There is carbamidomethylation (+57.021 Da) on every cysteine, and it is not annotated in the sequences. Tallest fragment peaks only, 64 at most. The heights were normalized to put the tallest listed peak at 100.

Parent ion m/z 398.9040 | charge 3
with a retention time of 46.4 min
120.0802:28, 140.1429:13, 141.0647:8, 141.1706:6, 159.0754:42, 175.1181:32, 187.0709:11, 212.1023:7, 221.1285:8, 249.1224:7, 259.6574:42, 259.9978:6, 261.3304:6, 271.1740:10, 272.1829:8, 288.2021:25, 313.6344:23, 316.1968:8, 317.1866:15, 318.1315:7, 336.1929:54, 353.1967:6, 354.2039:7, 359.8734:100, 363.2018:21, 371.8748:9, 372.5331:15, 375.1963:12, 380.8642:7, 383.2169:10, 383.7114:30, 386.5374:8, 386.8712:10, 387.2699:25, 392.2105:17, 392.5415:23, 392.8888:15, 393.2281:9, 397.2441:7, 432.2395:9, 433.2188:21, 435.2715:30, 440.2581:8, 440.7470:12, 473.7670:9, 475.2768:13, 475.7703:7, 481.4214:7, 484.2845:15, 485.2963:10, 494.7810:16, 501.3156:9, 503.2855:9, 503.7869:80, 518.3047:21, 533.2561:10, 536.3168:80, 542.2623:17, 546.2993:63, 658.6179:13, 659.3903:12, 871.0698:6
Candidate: FREIITFLR
Chance of being right: 99%
Other contenders: nothing close
PTMs: none | Error: -1.6 ppm | Matched intensity: 32% | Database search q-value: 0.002 | Source protein: BTB domain-containing protein (CELE_R10E4.1, Q21899) | Measured neutral mass: 1193.690 Da
Peak assignments: 120.0802 = F immonium, 175.1181 = y1+, 259.6574 = y4-H2O++, 271.1740 = y2-NH3+, 288.2021 = y2+, 316.1968 = y5-H2O++, 393.2281 = p-NH3+++, 433.2188 = b3+, 435.2715 = y3+, 518.3047 = y4-H2O+, 536.3168 = y4+, 546.2993 = b4+, 659.3903 = b5+

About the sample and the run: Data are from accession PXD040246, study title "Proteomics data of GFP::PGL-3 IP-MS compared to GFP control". The biological material was derived from Caenorhabditis elegans. Peptides were produced with trypsin as the protease. The instrument in this experiment was Orbitrap Exploris 480; ions were fragmented by HCD.